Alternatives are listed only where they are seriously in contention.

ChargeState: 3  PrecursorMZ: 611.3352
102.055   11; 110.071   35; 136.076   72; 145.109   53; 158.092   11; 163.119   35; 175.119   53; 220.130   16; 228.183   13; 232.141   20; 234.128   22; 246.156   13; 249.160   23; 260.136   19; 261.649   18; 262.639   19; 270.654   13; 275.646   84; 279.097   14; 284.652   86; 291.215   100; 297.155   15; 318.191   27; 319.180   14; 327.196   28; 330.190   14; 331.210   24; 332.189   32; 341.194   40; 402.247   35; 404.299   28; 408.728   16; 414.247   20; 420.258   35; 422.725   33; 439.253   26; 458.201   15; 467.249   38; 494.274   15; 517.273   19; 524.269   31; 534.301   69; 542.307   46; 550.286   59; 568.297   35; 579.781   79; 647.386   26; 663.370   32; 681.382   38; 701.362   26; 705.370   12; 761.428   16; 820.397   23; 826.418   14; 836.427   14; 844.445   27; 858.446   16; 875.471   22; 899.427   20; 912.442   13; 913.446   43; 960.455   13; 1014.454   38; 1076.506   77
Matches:
1. [+144.1021]-ANHTIYINNLNEK[+144.1021] (0.99)
Chemical formula: C75[13C]6H130N22[15N]2O24; Error: +0.3 ppm; Backbone bonds with an ion: 11 of 12; Protein: U1 small nuclear ribonucleoprotein A (Snrpa, Q62189)
Fragment annotation: [(291.215, "y1 +K[+144.1021]"), (420.258, "y2 +E"), (534.301, "y3 +N"), (647.386, "y4 +L"), (761.428, "y5 +N"), (875.471, "y6 +N"), (330.190, "b2 +[+144.1021]-AN"), (467.249, "b3 +H"), (234.128, "b3^2+"), (568.297, "b4 +T"), (284.652, "b4^2+"), (681.382, "b5 +I"), (341.194, "b5^2+"), (844.445, "b6 +Y"), (422.725, "b6^2+"), (402.247, "y2-H2O"), (517.273, "y3-NH3"), (858.446, "y6-NH3"), (550.286, "b4-H2O"), (275.646, "b4-H2O^2+"), (663.370, "b5-H2O"), (332.189, "b5-H2O^2+"), (439.253, "a3"), (102.055, "immonium E"), (110.071, "immonium H"), (136.076, "immonium Y"), (145.109, "tag ion")]

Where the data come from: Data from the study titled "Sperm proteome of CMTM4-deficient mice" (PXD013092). Origin (species): Mus musculus. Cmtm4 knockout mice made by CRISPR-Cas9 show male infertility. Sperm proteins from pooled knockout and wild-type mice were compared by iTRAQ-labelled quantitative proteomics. Sample details: material: sperm; itraq mix: Cmtm4 knockout and wild type. The proteins underwent trypsin digestion. The spectra were recorded on Q Exactive.